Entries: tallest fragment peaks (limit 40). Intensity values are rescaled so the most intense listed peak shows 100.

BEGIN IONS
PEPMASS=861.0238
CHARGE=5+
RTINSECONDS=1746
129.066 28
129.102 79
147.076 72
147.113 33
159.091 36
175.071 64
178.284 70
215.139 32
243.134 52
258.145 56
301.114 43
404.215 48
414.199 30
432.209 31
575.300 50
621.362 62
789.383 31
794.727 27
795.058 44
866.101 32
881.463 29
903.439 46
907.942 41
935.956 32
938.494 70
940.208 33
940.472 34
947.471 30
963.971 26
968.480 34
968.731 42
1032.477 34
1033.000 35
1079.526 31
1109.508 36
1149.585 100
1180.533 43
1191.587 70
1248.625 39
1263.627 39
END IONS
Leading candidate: SSSGLLEWDSKSDALETLGFLNHYQMKNPNGPYPYTLK - 0.90
PTMs: none
Theoretical neutral mass: 4300.0787 Da
Cleavages seen: 11 of 37
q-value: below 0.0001
Neutral mass: 4300.083 Da
Residues whose order the peaks leave open: S3-L5, L6-E16, T17-L18, G19-L21, N22-K27, P29-N30, P32-Y33, P34-L37
What each peak is: 129.102: y1-H2O; 147.076: a2; 147.113: y1; 159.091: imm(W); 175.071: b2; 215.139: int. TL; 243.134: int. LE; 258.145: int. SGL; 301.114: b4-H2O; 404.215: a5; 414.199: b5-H2O; 432.209: b5; 575.300: y10++; 621.362: y5; 794.727: y20+++; 795.058: y20+++ isotope; 866.101: y22+++; 881.463: y7; 938.494: y8; 1033.000: y17++; 1149.585: y10; 1191.587: y20++; 1263.627: y11

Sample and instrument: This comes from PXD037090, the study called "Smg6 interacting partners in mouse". The sample comes from Mus musculus. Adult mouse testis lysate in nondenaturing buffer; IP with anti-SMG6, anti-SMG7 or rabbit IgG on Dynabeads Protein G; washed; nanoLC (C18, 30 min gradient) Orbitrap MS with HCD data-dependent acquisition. Recorded for this sample: material: chromatoid body from testis; genotype: control (Smg6 floxed, Ngn3-Cre negative); extract: DDX4 immunoprecipitation (chromatoid body isolation). Peptides were produced with trypsin as the protease. Fragmentation by HCD; spectra measured on LTQ Orbitrap Elite.